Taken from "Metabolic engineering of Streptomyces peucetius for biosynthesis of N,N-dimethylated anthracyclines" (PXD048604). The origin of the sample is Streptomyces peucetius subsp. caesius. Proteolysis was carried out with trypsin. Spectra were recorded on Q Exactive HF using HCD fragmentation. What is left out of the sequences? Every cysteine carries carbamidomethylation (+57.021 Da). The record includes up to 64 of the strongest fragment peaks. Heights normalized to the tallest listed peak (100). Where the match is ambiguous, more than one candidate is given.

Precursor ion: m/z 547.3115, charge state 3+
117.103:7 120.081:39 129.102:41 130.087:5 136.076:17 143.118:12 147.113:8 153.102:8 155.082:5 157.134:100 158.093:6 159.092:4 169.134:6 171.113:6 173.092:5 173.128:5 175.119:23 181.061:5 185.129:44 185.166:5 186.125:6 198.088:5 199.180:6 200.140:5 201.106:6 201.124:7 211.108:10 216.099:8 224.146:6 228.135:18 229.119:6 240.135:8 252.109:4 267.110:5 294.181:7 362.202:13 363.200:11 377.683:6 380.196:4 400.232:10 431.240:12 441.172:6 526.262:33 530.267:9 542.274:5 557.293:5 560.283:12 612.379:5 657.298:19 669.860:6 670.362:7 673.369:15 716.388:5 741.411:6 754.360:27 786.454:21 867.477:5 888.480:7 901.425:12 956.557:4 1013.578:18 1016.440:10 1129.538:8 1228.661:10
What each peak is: 147.113 = y1; 294.181 = y2; 431.240 = y3; 560.283 = y4; 673.369 = y5; 786.454 = y6; 956.557 = y8; 1013.578 = y9; 1228.661 = y11; 185.129 = b2; 129.102 = y1-H2O; 130.087 = y1-NH3; 542.274 = y4-H2O; 669.860 = y12-H2O++; 157.134 = a2; 143.118 = internal-GI-CO; 171.113 = internal-GI; 198.088 = internal-QS-H2O; 200.140 = internal-VQ-CO; 216.099 = internal-QS; 228.135 = internal-VQ; 267.110 = internal-EH; 380.196 = internal-LEH; 120.081 = immonium F; 670.362 = y12-H2O++ 13C
Suggested sequence: AIVQSQGGILLEHFK (prob. 0.99)
Modifications: none
Share of listed intensity explained: 54%
Bond coverage: 10 of 14
Protein's organism: Streptomyces peucetius
Neutral mass: 1638.913 Da